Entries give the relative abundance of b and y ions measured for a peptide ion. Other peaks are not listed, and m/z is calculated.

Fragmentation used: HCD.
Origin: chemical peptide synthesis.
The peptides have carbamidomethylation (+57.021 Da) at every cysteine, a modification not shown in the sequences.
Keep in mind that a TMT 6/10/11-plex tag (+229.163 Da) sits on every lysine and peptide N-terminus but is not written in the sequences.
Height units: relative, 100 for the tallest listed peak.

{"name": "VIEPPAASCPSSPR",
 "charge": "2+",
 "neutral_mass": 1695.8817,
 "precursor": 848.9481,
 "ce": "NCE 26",
 "peaks": [[571.3653, 100, "b3"], [1126.5310, 88, "y11"], [329.2386, 42, "b1"], [442.3227, 29, "b2"], [1368.6576, 28, "y13"], [1255.5736, 20, "y12"], [563.7691, 15, "y11++"], [1029.4781, 7, "y10"], [1154.6077, 6, "b9"], [543.2885, 5, "y5"], [668.4180, 5, "b4"], [272.1717, 3, "y2"], [790.3512, 3, "y7"], [907.5450, 3, "b7"], [1425.7245, 3, "b12"], [836.5079, 2, "b6"], [861.3883, 2, "y8"], [994.5771, 2, "b8"], [175.1190, 1, "y1"], [932.4254, 1, "y9"], [1338.6925, 1, "b11"]]}

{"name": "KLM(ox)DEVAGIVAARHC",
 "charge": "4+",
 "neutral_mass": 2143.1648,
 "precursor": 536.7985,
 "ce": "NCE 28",
 "peaks": [[659.8757, 100, "b8++"], [716.4177, 57, "b9++"], [614.2827, 46, "y5"], [713.3511, 26, "y6"], [357.1792, 24, "y6++"], [543.2456, 17, "y4"], [595.8464, 17, "b6++"], [656.0485, 17, "b14+++"], [179.0485, 13, "y1"], [546.3122, 13, "b5++"], [631.3649, 11, "b7++"], [307.6450, 9, "y5++"], [610.3622, 9, "b13+++"], [765.9519, 9, "b10++"], [442.2320, 7, "y8++"], [481.7909, 4, "b4++"], [413.7213, 2, "y7++"], [472.2085, 2, "y3"], [477.7505, 2, "y9++"], [883.4567, 2, "y8"]]}

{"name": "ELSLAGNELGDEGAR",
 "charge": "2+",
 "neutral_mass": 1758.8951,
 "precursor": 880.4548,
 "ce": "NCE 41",
 "peaks": [[432.2201, 100, "y4"], [359.2128, 95, "b1"], [559.3289, 59, "b3"], [175.1190, 51, "y1"], [303.1775, 51, "y3"], [472.2969, 39, "b2"], [672.4130, 30, "b4"], [743.4501, 20, "b5"], [717.3526, 16, "y7"], [800.4716, 13, "b6"], [914.5145, 10, "b7"], [1043.5570, 9, "b8"], [1088.4967, 9, "y11"], [604.2686, 7, "y6"], [1017.4596, 7, "y10"], [1288.6128, 6, "y13"], [1401.6969, 6, "y14"], [246.1561, 5, "y2"], [547.2471, 5, "y5"], [1201.5808, 4, "y12"], [846.3952, 3, "y8"], [960.4381, 3, "y9"], [1328.6896, 2, "b11"], [1585.7906, 2, "b14"]]}

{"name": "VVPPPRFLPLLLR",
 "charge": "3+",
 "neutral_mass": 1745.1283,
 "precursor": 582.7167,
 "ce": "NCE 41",
 "peaks": [[428.3070, 100, "b2"], [175.1190, 62, "y1"], [659.9215, 45, "y11++"], [329.2386, 40, "b1"], [611.4239, 39, "y5"], [673.4315, 28, "b10++"], [568.3631, 24, "b8++"], [871.5764, 22, "y7"], [729.9736, 17, "b11++"], [709.4557, 14, "y12++"], [438.2869, 11, "b6++"], [724.5080, 10, "y6"], [616.8895, 7, "b9++"], [786.5156, 6, "b12++"], [511.8211, 5, "b7++"], [525.3598, 5, "b3"], [288.2030, 4, "y2"], [401.2871, 4, "y3"], [514.3712, 4, "y4"], [306.2156, 3, "y5++"], [562.8688, 3, "y9++"], [1318.8358, 3, "y11"], [1221.7831, 2, "y10"], [1124.7302, 1, "y9"], [1135.7189, 1, "b8"], [1345.8557, 1, "b10"], [1417.9042, 1, "y12"]]}

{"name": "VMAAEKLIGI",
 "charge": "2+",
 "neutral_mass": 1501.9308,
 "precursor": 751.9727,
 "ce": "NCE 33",
 "peaks": [[657.9146, 100, "b8++"], [601.3726, 64, "b7++"], [329.2386, 25, "b1"], [686.4254, 24, "b9++"], [544.8306, 23, "b6++"], [1174.7067, 18, "y9"], [460.2791, 12, "b2"], [531.3162, 10, "b3"], [731.3959, 9, "b5"], [1043.6663, 9, "y8"], [772.5494, 7, "y5"], [972.6291, 7, "y7"], [602.3533, 6, "b4"], [901.5920, 4, "y6"]]}

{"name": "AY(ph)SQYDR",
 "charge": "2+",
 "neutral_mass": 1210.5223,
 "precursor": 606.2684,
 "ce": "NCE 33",
 "peaks": [[175.1190, 100, "y1"], [1037.4178, 68, "b6"], [759.3276, 27, "b4"], [922.3909, 18, "b5"], [290.1459, 13, "y2"], [301.2073, 9, "b1"], [453.2092, 9, "y3"], [544.2370, 9, "b2"], [631.2690, 7, "b3"], [911.3295, 7, "y6"], [668.2998, 4, "y5"], [581.2678, 3, "y4"]]}

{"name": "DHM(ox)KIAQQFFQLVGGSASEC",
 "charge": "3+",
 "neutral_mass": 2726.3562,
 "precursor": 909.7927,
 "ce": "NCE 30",
 "peaks": [[924.9952, 100, "b11++"], [179.0485, 72, "y1"], [981.5372, 63, "b12++"], [860.9659, 45, "b10++"], [1031.0714, 38, "b13++"], [787.4317, 36, "b9++"], [713.8975, 25, "b8++"], [667.2352, 16, "y7"], [395.1231, 15, "y3"], [308.0911, 13, "y2"], [345.1971, 13, "b1"], [649.8682, 12, "b7++"], [1059.5822, 10, "b14++"], [585.8389, 8, "b6++"], [1088.0929, 6, "b15++"], [550.3204, 5, "b5++"], [766.3036, 5, "y8"], [466.1602, 4, "y4"], [1131.6089, 4, "b16++"], [1210.6434, 4, "b18++"], [482.2561, 3, "b2"], [493.7783, 3, "b4++"], [553.1923, 3, "y5"], [610.2137, 3, "y6"], [1099.6334, 3, "b5"], [1167.1274, 2, "b17++"], [1275.1648, 2, "b19++"], [1298.7291, 2, "b7"], [629.2914, 1, "b3"]]}

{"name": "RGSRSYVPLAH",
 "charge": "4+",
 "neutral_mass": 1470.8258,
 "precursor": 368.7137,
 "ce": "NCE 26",
 "peaks": [[378.2190, 100, "b8+++"], [156.0768, 63, "y1"], [415.9137, 42, "b9+++"], [439.5927, 36, "b10+++"], [623.3669, 33, "b9++"], [518.2985, 30, "b7++"], [345.8681, 18, "b7+++"], [437.2507, 10, "y4"], [227.1139, 9, "y2"], [219.1290, 4, "y4++"], [312.8453, 4, "b6+++"], [566.8249, 4, "b8++"], [468.7643, 3, "b6++"], [229.4802, 2, "b4+++"], [258.4908, 2, "b5+++"], [340.1979, 2, "y3"]]}

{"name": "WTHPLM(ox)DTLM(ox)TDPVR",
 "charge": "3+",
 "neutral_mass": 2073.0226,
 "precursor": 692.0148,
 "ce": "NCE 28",
 "peaks": [[371.2401, 100, "y3"], [654.3561, 97, "b3"], [432.7501, 30, "b5++"], [710.8442, 30, "y12++"], [327.6817, 23, "b3++"], [563.7812, 18, "b7++"], [517.2972, 17, "b2"], [506.2678, 16, "b6++"], [175.1190, 14, "y1"], [852.4022, 14, "b12++"], [614.3051, 13, "b8++"], [376.2081, 12, "b4++"], [587.3148, 11, "y5"], [734.3502, 10, "y6"], [847.4342, 7, "y7"], [1063.5088, 7, "y9"], [1210.5442, 6, "y10"], [416.2495, 5, "b1"], [486.2671, 5, "y4"], [744.3649, 5, "b10++"], [948.4819, 5, "y8"], [670.8472, 4, "b9++"], [864.4929, 4, "b5"], [424.2207, 1, "y7++"], [950.4628, 1, "b14++"]]}

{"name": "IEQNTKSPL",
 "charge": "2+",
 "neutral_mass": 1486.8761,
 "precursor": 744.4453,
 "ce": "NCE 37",
 "peaks": [[630.3716, 100, "b7++"], [586.8556, 77, "b6++"], [343.2543, 60, "b1"], [472.2969, 58, "b2"], [1145.6364, 28, "y8"], [600.3555, 26, "b3"], [714.3984, 25, "b4"], [1016.5938, 25, "y7"], [229.1547, 23, "y2"], [673.4446, 23, "y4"], [815.4460, 18, "b5"], [888.5352, 18, "y6"], [774.4922, 17, "y5"], [1259.7360, 7, "b7"], [316.1867, 6, "y3"], [678.8980, 6, "b8++"], [1172.7040, 3, "b6"]]}

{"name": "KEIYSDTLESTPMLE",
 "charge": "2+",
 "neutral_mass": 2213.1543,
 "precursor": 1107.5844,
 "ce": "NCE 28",
 "peaks": [[489.2377, 100, "y4"], [863.4692, 66, "b11++"], [977.5158, 52, "b13++"], [769.4293, 48, "b9++"], [812.9454, 39, "b10++"], [1034.0579, 34, "b14++"], [704.9080, 17, "b8++"], [261.1445, 14, "y2"], [590.2854, 11, "y5"], [648.3660, 10, "b7++"], [1537.8514, 10, "b9"], [1725.9312, 10, "b11"], [1194.6770, 9, "b6"], [1408.8088, 7, "b8"], [1624.8834, 6, "b10"], [829.5547, 5, "b3"], [1295.7247, 5, "b7"], [392.1850, 4, "y3"], [587.4281, 4, "b1"], [716.4707, 4, "b2"], [911.9955, 4, "b12++"], [992.6181, 3, "b4"], [1079.6501, 3, "b5"]]}

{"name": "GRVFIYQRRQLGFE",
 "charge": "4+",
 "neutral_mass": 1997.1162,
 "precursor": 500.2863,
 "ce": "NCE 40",
 "peaks": [[148.0604, 100, "y1"], [222.1500, 71, "b2++"], [655.3542, 52, "y10++"], [728.8884, 48, "y11++"], [598.8122, 46, "y9++"], [469.2841, 44, "b9+++"], [401.7605, 35, "b5++"], [295.1288, 33, "y2"], [345.2184, 23, "b4++"], [483.2921, 23, "b6++"], [568.6722, 21, "b12+++"], [547.3214, 17, "b7++"], [287.1917, 12, "b1"], [571.3179, 12, "y13+++"], [778.4226, 12, "y12++"], [417.2504, 10, "b8+++"], [511.9703, 10, "b10+++"], [549.6650, 10, "b11+++"], [625.3720, 10, "b8++"], [749.3940, 8, "y6"], [271.6842, 6, "b3++"], [453.2512, 6, "y7++"], [767.4518, 6, "b10++"], [352.1503, 4, "y3"]]}